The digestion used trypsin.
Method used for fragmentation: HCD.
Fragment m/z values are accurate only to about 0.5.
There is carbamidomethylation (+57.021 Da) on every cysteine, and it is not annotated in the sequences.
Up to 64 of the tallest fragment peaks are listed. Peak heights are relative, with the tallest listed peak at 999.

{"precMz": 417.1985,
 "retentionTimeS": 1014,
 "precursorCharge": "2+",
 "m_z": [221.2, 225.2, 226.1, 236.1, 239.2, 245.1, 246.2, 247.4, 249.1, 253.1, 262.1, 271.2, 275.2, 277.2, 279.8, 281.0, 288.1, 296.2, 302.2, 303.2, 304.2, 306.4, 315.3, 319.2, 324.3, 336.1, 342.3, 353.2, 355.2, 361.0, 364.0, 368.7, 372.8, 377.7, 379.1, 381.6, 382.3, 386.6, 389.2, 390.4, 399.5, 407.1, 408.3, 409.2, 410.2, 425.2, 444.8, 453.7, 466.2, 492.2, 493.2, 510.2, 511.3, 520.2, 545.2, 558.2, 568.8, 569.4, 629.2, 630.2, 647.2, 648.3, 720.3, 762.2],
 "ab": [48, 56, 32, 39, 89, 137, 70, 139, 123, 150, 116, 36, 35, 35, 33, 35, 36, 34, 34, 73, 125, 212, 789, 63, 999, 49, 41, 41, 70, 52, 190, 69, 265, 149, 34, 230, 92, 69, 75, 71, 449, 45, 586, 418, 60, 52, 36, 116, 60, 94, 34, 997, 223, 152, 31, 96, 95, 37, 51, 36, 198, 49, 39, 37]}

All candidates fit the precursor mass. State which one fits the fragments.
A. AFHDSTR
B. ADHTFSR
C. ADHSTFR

B
Matches (b and y ions) = 6 for A, 8 for B and 5 for C.

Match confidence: 99%
Fragment matches: 245.1 = y(2)-NH3, 262.1 = y(2), 315.3 = y(5)-H2O^2, 324.3 = y(5)^2, 372.8 = y(6)-H2O^2, 381.6 = y(6)^2, 407.1 = b(4)-H2O, 408.3 = prec-H2O^2, 425.2 = b(4), 492.2 = y(4)-H2O, 510.2 = y(4), 511.3 = y(4)+i, 647.2 = y(5), 648.3 = y(5)+i